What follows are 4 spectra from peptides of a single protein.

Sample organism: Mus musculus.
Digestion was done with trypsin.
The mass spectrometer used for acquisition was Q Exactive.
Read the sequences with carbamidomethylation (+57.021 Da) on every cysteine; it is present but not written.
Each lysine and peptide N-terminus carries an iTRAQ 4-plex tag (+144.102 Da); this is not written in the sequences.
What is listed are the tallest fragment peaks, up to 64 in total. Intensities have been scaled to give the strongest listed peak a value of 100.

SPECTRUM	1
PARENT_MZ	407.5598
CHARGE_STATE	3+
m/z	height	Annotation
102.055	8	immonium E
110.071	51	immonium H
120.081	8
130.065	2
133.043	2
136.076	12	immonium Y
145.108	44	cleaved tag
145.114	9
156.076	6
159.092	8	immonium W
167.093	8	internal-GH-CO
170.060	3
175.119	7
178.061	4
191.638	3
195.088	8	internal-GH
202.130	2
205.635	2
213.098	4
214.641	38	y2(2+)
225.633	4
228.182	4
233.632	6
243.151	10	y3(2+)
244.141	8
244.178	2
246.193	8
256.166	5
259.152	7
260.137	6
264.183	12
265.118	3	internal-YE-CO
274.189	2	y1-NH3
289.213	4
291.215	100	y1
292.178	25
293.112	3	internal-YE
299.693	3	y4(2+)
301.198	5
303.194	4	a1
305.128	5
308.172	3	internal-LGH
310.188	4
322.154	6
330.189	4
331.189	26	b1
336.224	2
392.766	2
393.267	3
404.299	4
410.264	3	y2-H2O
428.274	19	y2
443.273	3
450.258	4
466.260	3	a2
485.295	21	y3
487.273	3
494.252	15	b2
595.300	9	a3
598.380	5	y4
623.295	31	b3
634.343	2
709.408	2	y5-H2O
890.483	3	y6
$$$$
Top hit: WYELGHK - almost certain

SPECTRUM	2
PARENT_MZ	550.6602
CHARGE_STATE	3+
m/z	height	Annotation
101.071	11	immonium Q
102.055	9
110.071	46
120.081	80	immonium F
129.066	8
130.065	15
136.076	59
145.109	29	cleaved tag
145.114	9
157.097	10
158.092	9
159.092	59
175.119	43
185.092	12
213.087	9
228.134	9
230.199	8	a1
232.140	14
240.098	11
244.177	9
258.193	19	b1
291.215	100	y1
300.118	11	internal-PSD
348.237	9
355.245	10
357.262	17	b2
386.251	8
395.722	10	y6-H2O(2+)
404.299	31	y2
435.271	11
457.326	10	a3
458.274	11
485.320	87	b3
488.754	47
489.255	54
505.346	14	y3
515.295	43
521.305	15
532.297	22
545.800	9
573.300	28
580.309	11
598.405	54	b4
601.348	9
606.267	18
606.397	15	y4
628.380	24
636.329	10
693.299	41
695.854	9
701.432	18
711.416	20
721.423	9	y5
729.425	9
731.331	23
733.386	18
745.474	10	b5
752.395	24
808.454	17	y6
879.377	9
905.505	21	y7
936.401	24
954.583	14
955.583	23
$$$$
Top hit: LVQLFPSDTTLK - almost certain

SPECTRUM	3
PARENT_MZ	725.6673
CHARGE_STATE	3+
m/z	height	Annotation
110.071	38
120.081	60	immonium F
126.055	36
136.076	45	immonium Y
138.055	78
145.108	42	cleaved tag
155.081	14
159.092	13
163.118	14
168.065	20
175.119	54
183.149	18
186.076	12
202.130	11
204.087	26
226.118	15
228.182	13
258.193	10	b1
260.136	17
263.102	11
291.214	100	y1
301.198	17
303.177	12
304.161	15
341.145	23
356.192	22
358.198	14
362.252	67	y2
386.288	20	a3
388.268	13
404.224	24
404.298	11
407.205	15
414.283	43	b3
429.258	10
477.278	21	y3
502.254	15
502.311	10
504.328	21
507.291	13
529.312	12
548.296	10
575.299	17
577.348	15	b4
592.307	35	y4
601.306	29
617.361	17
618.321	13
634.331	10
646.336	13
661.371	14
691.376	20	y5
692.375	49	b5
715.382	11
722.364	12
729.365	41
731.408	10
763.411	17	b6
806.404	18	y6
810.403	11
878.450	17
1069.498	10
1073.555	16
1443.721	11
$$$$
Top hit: LGVYDADGDGDFDVDDAK - almost certain

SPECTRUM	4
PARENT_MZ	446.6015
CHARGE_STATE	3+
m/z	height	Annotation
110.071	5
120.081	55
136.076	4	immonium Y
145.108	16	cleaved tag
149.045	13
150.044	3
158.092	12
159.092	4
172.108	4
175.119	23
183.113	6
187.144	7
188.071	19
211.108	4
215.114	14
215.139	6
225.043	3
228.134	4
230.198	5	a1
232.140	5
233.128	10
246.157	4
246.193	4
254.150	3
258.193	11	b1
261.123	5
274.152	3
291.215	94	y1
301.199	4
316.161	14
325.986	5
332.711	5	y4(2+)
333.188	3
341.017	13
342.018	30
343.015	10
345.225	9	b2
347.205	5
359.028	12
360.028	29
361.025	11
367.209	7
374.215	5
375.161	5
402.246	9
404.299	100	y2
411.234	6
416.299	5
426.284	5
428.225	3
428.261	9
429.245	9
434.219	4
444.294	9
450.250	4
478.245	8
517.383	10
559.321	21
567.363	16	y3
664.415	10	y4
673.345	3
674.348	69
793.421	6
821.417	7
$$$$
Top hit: ISESIPYLK - almost certain

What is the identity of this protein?
Aspartyl/asparaginyl beta-hydroxylase (Asph, Q8BSY0).

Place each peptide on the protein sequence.
LGVYDADGDGDFDVDDAK (96-113), LVQLFPSDTTLK (429-440), ISESIPYLK (487-495), WYELGHK (529-535).

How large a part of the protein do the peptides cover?
Of the 741 residues in the protein, the peptides cover 46, or 6%.